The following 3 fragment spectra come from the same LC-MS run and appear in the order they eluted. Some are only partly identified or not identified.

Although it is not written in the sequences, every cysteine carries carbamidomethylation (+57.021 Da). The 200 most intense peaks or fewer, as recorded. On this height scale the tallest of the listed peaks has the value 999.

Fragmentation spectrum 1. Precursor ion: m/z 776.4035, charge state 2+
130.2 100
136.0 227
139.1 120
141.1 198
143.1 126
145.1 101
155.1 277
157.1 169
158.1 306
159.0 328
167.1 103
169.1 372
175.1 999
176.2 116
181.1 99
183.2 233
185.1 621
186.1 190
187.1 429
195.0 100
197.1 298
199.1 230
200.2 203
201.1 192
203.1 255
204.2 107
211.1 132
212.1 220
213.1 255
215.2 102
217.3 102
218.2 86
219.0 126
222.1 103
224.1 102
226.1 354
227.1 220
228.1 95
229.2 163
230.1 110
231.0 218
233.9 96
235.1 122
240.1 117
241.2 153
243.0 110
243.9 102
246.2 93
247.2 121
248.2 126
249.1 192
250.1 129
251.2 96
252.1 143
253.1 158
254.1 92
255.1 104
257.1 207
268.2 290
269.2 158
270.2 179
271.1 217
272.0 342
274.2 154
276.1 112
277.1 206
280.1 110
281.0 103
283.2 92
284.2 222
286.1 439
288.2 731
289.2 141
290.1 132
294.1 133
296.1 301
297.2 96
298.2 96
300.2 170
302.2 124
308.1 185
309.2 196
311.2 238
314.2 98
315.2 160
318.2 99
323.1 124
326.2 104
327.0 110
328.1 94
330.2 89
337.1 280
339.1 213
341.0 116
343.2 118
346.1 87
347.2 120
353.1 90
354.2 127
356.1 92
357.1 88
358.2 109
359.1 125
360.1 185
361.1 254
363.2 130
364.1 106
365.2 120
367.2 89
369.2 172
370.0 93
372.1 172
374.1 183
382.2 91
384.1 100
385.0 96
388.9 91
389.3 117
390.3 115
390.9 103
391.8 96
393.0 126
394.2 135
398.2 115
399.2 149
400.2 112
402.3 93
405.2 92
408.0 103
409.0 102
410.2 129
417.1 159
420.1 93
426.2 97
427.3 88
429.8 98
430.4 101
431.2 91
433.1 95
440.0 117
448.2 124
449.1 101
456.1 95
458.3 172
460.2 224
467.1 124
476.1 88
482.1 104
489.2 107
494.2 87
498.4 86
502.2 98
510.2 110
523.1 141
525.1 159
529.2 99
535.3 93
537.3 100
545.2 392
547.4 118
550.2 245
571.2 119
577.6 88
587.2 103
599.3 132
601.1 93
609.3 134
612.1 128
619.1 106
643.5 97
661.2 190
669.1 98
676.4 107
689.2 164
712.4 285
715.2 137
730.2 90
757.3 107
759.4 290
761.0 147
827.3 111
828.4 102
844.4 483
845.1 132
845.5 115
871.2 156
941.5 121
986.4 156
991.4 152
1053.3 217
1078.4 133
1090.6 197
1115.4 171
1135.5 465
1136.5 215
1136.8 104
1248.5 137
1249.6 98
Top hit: TTTIGSFPQTTEIR
Confidence: confident
Formula: C67H110N18O24; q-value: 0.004
Peak assignments: 158.1 [y1-NH3], 175.1 [y1 or a2], 185.1 [b2-H2O], 203.1 [b2], 276.1 [a3], 286.1 [b3-H2O], 288.2 [y2], 399.2 [b4-H2O or y3-H2O], 417.1 [y3 or b4], 456.1 [b5-H2O], 844.4 [y7], 991.4 [y8], 1078.4 [y9], 1135.5 [y10], 1136.5 [y10 M+1], 1248.5 [y11], 1249.6 [y11 M+1]

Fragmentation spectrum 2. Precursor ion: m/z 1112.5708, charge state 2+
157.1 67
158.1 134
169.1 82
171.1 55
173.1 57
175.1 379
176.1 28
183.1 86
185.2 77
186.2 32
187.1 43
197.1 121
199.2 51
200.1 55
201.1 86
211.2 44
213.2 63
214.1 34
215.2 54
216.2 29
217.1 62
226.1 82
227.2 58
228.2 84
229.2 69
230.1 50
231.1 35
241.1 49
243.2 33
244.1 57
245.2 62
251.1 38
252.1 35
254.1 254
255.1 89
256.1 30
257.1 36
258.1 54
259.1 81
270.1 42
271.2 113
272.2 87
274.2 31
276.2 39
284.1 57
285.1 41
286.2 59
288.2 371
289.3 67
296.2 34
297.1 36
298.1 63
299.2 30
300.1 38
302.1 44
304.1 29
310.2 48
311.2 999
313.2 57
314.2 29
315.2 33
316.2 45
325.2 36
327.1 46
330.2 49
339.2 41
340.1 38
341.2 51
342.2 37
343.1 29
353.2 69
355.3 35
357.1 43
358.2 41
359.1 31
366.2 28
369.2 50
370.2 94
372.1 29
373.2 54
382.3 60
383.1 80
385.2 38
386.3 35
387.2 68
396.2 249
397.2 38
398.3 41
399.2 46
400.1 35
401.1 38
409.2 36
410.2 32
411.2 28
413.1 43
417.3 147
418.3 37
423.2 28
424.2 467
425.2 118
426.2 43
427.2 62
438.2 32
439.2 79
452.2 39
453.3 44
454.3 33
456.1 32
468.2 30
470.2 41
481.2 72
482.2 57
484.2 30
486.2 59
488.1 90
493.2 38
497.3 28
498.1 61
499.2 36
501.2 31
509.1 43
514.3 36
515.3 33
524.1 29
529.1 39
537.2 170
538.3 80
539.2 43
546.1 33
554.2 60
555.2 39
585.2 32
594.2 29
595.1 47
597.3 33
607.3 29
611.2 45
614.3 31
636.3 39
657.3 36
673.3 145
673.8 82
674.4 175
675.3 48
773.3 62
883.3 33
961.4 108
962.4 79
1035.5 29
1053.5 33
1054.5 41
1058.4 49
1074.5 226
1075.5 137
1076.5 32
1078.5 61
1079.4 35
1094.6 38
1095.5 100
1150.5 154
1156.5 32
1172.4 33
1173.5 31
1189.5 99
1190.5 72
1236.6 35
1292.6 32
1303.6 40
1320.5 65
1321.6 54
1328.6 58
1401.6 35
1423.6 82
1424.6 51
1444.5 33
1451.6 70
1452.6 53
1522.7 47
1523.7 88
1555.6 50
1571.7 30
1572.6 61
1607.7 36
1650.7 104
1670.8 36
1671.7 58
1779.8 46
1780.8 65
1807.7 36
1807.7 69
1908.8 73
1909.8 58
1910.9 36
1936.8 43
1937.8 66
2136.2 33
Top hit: VN[-17.0265]GGLLVQDRDLGMVGAEELR
Confidence: likely
Peak assignments: 157.1 [y1-H2O], 158.1 [y1-NH3], 169.1 [a2], 175.1 [y1], 197.1 [b2], 226.1 [a3], 254.1 [b3], 271.2 [y2-NH3], 288.2 [y2], 311.2 [b4], 396.2 [a5], 399.2 [y3-H2O], 417.3 [y3], 418.3 [y3 M+1], 424.2 [b5], 425.2 [b5 M+1], 537.2 [b6], 538.3 [b6 M+1], 673.3 [y12++], 674.4 [y6], 675.3 [y6 M+1], 961.4 [y9], 962.4 [y9 M+1], 1035.5 [b10], 1074.5 [y10], 1075.5 [y10 M+1], 1150.5 [b11], 1189.5 [y11], 1190.5 [y11 M+1], 1451.6 [b14], 1452.6 [b14 M+1], 1607.7 [b16]

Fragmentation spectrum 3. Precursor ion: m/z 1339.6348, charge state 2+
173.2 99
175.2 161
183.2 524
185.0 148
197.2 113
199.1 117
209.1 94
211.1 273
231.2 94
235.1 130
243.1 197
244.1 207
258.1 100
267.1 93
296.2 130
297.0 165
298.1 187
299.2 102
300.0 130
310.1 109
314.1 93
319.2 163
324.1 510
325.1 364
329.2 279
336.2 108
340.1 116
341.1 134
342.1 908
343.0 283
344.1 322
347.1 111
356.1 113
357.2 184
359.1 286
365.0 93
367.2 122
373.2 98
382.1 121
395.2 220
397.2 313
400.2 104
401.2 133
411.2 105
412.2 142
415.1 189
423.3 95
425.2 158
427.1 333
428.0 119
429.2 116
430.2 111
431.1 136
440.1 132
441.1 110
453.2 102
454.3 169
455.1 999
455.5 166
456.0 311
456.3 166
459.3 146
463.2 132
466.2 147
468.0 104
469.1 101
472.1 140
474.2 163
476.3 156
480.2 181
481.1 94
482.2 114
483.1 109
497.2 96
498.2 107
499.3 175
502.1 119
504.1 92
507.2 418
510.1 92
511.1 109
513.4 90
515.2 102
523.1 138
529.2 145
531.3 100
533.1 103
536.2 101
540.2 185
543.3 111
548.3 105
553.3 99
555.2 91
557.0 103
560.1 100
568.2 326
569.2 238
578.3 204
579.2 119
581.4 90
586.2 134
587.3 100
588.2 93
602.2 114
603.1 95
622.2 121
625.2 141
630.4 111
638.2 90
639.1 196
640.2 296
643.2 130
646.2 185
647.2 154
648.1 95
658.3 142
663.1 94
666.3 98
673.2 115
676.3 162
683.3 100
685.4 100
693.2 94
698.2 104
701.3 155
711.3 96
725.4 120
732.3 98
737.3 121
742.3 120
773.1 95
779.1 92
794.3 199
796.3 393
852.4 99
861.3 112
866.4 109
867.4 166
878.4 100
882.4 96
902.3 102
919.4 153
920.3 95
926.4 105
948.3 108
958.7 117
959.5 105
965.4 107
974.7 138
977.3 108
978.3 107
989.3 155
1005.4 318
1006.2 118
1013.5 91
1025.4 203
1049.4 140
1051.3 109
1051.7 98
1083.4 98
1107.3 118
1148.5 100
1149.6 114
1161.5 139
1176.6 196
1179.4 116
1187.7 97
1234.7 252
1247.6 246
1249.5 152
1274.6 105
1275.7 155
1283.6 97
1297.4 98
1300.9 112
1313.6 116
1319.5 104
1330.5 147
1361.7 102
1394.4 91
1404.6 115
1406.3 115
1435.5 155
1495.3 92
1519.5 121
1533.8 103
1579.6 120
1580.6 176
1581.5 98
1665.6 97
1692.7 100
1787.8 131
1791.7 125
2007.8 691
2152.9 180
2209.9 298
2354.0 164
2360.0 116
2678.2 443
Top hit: no peptide assigned

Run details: Taxon: Escherichia coli. The digesting enzyme was trypsin. Mass spectrometer used: Orbitrap Fusion Lumos. Fragment masses are of low resolution, good to about 0.5 m/z.